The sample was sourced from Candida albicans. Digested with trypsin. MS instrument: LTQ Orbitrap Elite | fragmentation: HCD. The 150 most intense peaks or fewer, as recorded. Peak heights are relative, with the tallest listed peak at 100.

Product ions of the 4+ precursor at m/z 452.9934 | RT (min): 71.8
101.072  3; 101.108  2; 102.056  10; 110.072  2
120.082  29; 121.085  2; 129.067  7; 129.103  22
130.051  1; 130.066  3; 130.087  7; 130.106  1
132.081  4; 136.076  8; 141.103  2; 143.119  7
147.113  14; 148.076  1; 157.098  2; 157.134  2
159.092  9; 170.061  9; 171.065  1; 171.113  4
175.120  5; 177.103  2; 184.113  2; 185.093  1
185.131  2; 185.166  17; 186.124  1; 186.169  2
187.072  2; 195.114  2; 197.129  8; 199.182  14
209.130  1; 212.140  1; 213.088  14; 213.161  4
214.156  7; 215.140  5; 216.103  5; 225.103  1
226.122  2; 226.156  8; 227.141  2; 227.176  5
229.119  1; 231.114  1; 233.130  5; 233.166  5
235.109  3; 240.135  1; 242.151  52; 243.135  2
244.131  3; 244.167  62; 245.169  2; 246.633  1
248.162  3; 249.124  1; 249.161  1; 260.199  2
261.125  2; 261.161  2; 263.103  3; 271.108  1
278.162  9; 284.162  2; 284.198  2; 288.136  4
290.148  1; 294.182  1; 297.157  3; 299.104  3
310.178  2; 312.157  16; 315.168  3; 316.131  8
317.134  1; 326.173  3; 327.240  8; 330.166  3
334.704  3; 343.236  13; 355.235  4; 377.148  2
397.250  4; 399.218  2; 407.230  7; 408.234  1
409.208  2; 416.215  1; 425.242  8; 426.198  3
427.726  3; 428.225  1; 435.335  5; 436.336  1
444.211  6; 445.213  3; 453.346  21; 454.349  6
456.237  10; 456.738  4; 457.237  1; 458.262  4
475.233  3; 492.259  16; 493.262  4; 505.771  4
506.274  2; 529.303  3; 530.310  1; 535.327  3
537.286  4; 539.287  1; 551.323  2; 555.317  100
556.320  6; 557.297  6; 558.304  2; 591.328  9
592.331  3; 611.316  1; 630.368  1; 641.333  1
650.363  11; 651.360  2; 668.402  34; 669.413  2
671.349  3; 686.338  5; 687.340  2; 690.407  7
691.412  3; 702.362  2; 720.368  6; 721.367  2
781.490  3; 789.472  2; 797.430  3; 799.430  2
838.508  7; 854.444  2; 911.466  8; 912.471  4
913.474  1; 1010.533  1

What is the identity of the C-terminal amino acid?
K, that is, lysine.

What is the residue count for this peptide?
It contains 16 residues.

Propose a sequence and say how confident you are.
#1 KGEEIEIVGGFDKPYK: confident

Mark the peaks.
101.108 (a1), 102.056 (E immonium), 120.082 (F immonium), 121.085 (F immonium 13C), 129.103 (y1-H2O), 130.087 (y1-NH3), 136.076 (Y immonium), 147.113 (y1), 186.124 (b2), 297.157 (b3-H2O), 310.178 (y2), 315.168 (b3), 399.218 (y6(2+)), 407.230 (y3), 408.234 (y3 13C), 416.215 (a4), 426.198 (b4-H2O), 427.726 (y7(2+)), 428.225 (y7(2+) 13C), 444.211 (b4), 445.213 (b4 13C), 456.237 (y8(2+)), 456.738 (y8(2+) 13C), 457.237 (y8(2+) 13C2), 505.771 (y9(2+)), 506.274 (y9(2+) 13C), 529.303 (a5), 530.310 (a5 13C), 535.327 (y4), 539.287 (b5-H2O), 557.297 (b5), 558.304 (b5 13C), 686.338 (b6), 687.340 (b6 13C), 797.430 (y6), 799.430 (b7), 854.444 (y7), 911.466 (y8), 912.471 (y8 13C), 913.474 (y8 13C2), 1010.533 (y9)

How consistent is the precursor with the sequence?
Computed m/z 452.9912, giving +4.9 ppm error.

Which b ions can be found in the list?
b2, b3, b4, b5, b6 and b7.